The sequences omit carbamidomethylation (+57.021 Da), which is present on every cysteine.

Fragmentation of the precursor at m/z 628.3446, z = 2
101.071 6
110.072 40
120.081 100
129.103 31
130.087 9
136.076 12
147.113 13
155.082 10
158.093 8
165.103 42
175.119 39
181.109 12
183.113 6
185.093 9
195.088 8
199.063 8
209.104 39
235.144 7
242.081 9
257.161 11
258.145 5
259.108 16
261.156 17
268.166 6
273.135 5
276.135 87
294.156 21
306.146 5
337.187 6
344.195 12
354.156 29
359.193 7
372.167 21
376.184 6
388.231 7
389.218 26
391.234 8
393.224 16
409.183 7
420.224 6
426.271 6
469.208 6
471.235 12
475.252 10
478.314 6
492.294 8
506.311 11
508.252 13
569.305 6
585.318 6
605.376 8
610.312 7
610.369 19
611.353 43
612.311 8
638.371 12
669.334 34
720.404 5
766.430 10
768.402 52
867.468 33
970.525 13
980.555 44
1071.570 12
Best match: FQLVVGHVDNK
Confidence: 99%
Alternative assignments: none in contention
Calculated monoisotopic mass: 1254.6721 Da
Intensity explained: 52%
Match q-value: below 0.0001
Source protein: Large ribosomal subunit protein uL29 (rpmC, A0A0B7GXN8)
Protein positions: 30-40
Measured neutral mass: 1254.675 Da
Assigned peaks:
101.07  Q immonium
110.07  H immonium
120.08  F immonium
129.10  y1-H2O+
130.09  y1-NH3+
147.11  y1+
195.09  internal GH
259.11  b2-NH3+
261.16  y2+
276.14  b2+
294.16  internal VGH
376.18  y3+
389.22  b3+
393.22  internal VVGH
409.18  internal GHVD
475.25  y4+
612.31  y5+
669.33  y6+
768.40  y7+
867.47  y8+
980.56  y9+

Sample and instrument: Recorded for this sample: organism: Treponema phagedenis; material: cell pellet. Cleavage enzyme: trypsin. For these measurements the instrument was Q Exactive.